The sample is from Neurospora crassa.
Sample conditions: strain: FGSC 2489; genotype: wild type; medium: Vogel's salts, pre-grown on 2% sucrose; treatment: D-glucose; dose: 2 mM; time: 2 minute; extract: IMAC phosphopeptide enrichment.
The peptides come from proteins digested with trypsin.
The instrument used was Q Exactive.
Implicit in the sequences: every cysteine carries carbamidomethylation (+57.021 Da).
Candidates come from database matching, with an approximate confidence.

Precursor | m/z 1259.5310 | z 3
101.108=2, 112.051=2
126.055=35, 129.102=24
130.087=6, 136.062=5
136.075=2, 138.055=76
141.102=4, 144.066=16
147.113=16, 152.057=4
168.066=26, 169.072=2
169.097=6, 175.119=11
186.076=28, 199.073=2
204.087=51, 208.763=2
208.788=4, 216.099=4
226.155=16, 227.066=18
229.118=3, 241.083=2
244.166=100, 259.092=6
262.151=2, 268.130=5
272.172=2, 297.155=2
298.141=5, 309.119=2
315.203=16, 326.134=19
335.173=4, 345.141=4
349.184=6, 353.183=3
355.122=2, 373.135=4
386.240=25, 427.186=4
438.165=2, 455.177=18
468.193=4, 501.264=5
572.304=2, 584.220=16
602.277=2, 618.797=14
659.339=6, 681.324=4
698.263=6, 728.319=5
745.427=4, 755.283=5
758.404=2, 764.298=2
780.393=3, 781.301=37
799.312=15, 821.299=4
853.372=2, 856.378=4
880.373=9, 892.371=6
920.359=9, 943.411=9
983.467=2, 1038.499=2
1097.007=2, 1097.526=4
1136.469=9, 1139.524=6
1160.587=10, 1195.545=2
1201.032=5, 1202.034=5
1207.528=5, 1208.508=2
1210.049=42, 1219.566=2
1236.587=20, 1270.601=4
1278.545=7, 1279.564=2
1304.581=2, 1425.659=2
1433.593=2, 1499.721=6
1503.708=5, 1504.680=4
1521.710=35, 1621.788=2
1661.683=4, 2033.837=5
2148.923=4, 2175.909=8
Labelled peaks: -
ID: no peptide assigned
Measured neutral mass: 3775.571 Da